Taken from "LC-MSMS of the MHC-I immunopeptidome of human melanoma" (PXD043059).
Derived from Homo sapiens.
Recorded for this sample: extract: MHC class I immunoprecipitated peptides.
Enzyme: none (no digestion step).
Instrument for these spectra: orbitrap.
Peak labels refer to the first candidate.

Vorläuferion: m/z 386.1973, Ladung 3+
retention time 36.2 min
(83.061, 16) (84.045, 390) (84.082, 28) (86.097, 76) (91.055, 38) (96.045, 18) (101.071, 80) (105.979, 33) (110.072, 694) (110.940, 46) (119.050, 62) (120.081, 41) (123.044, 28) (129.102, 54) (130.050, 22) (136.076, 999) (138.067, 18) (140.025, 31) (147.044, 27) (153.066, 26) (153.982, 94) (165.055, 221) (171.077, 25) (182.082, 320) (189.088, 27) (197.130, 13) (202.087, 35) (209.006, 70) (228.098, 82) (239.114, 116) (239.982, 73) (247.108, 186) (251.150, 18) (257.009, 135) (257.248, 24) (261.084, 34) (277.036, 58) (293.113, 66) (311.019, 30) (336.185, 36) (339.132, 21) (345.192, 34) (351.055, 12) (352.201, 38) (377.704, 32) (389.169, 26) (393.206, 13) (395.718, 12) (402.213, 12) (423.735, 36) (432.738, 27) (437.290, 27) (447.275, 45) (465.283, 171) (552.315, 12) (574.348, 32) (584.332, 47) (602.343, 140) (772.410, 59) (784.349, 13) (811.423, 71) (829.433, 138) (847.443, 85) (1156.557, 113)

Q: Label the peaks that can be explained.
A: y1 +Y = 182.082; b2 +HT = 239.114; b3 +I = 352.201; b4 +L = 465.283; b5 +H = 602.343; b6²⁺ +S = 345.192; b7²⁺ +T = 395.718; b8 +G = 847.443; y2-NH3 = 293.113; b4-H2O = 447.275; b5-H2O = 584.332; b6-H2O²⁺ = 336.185; b7-H2O = 772.410; b8-H2O = 829.433; a4 = 437.290; a5 = 574.348; internal-ST-H2O = 171.077; internal-ST = 189.088; internal-LH = 251.150; Q-NH3 immonium = 84.045; L/I immonium = 86.097; Q immonium = 101.071; H immonium = 110.072; Y immonium = 136.076

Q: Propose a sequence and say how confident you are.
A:
1. HTILHSTGQY, 99%